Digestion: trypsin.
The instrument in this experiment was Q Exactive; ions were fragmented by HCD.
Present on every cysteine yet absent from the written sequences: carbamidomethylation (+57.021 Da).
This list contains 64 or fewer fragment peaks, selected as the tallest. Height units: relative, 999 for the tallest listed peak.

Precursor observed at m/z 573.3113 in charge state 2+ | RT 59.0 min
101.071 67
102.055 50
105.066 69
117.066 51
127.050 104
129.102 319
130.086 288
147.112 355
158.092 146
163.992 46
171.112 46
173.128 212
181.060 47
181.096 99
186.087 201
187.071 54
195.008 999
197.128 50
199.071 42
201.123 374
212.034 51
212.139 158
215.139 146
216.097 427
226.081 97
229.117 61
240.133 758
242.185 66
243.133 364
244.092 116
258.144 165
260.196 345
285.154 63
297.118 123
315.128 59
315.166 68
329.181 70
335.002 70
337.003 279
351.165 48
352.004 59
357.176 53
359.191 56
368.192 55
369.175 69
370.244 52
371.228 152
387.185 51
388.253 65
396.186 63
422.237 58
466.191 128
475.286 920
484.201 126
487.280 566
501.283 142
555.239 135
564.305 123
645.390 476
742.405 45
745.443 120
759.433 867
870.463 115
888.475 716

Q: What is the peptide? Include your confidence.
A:
  GSLENAVSQLK | secure

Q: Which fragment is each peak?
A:
  475.286 y4
  759.433 y7
  240.133 b3-18
  888.475 y8
  645.390 y6
  216.097 internal-SQ
  201.123 internal-SL
  243.133 internal-LE
  147.112 y1
  260.196 y2
  129.102 y1-18
  130.086 y1-17
  173.128 internal-SL-28
  186.087 internal-NA
  258.144 b3
  371.228 y3-17
  158.092 internal-NA-28
  215.139 internal-LE-28
  501.283 y9^2
  555.239 b6-17
  484.201 b5-17
  564.305 precursor-18^2
  297.118 internal-ENA-18
  244.092 internal-EN
  870.463 y8-18
  127.050 b2-18
  226.081 internal-EN-18
  329.181 internal-SQL
  369.175 b4-18
  315.166 internal-VSQ
  101.071 imm(Q)
  242.185 y2-18
  388.253 y3
  285.154 internal-NAV
  315.128 internal-ENA
  359.191 a4
  357.176 internal-LEN
  370.244 y3-18
  387.185 b4
  117.066 a2
  102.055 imm(E)
  171.112 internal-AV
  742.405 y7-17